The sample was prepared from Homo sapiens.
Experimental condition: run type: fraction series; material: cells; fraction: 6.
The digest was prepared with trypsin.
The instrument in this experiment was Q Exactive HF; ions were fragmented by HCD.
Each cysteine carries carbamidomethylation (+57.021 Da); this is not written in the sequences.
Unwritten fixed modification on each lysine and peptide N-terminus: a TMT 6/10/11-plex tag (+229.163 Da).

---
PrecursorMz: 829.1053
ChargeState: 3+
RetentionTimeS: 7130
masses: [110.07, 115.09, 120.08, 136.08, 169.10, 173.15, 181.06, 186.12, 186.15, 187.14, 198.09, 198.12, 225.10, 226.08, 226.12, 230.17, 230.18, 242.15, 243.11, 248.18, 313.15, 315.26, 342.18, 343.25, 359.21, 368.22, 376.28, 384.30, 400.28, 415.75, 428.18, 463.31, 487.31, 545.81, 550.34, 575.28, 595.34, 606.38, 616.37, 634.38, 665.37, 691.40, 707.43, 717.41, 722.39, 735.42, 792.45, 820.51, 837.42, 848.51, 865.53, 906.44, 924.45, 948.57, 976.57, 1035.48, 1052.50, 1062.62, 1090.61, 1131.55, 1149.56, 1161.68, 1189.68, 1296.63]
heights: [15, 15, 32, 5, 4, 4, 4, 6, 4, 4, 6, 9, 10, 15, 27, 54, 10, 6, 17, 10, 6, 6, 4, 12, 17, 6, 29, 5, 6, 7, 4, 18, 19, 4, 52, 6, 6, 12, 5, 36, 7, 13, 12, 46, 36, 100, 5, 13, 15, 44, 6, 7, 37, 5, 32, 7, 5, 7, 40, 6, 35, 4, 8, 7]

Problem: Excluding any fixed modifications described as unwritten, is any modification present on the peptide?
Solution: No, nothing to report.

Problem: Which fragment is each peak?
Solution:
376.28: y1 +K
463.31: y2 +S
550.34: y3 +S
665.37: y4 +D
722.39: y5 +G
837.42: y6 +D
924.45: y7 +S
1052.50: y8 +Q
1149.56: y9 +P
575.28: y9²⁺
1296.63: y10 +F
343.25: b1 +I
400.28: b2 +G
487.31: b3 +S
634.38: b4 +F
735.42: b5 +T
848.51: b6 +I
976.57: b7 +Q
1090.61: b8 +N
1189.68: b9 +V
906.44: y7-H2O
1035.48: y8-NH3
1131.55: y9-H2O
616.37: b4-H2O
717.41: b5-H2O
315.26: a1
606.38: a4
707.43: a5
820.51: a6
948.57: a7
1062.62: a8
1161.68: a9
198.12: int. PQ-CO
226.12: int. PQ
242.15: int. IQ
243.11: int. QN
313.15: int. PQS
342.18: int. QNV
428.18: int. PQSD
120.08: imm(F)
230.17: tag ion

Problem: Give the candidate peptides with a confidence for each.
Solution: IGSFTIQNVFPQSDGDSSK
Confidence: very strong, 99%
Alternative assignments: none

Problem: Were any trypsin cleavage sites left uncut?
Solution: No, none.

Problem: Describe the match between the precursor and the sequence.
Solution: Taking 829.1040 as the calculated m/z, the error equals +1.6 ppm.

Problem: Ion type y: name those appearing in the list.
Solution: y1, y2, y3, y4, y5, y6, y7, y8, y9 and y10.

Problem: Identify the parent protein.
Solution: Heat shock 70 kDa protein 4L (HSPA4L, O95757), residues 459 to 477.